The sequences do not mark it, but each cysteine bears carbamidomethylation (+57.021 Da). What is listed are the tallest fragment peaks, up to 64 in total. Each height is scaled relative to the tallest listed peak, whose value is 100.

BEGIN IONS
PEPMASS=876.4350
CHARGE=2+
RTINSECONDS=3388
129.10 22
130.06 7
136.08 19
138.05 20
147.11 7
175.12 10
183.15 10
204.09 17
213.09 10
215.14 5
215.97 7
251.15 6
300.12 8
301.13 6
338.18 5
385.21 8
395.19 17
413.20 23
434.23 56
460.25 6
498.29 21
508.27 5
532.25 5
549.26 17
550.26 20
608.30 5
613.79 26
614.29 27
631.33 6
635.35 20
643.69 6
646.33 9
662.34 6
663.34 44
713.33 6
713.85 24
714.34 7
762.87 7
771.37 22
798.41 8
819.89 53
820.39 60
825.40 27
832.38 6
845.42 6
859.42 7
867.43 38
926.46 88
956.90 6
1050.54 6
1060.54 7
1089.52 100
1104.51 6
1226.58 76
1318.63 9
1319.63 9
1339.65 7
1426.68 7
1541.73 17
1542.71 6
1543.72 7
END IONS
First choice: LPDSLHYTYLDTTGR (99%)
Molecular formula: C78H118N20O26 | Precursor error: +1.6 ppm | Share of listed intensity explained: 80% | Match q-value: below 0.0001 | Neutral mass: 1750.855 Da | Residues whose order the peaks leave open: T12-G14
Peak assignments: 1089.52: y9 | 926.46: y8 | 1226.58: y10 | 820.39: y14(2+) 13C | 434.23: y4 | 819.89: y14(2+) | 663.34: b6 | 867.43: prec-H2O(2+) | 614.29: y10(2+) 13C | 825.40: y7 | 613.79: y10(2+) | 713.85: y12(2+) | 413.20: b4 | 771.37: y13(2+) | 550.26: int PDSLH | 635.35: a6 | 136.08: immonium Y | 1541.73: y13 | 395.19: b4-H2O | 549.26: y5 | 175.12: y1 | 183.15: a2 | 213.09: int PD | 1319.63: b11 13C | 1318.63: b11 | 385.21: a4 | 300.12: int PDS | 1426.68: y12 | 1339.65: y11 | 662.34: y6 | 251.15: int LH | 713.33: int PDSLHY | 301.13: int HY | 508.27: b5-H2O | 338.18: int SLH

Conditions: Sample species: Nasonia vitripennis. Digestion protease: trypsin. MS/MS acquired on Q Exactive HF.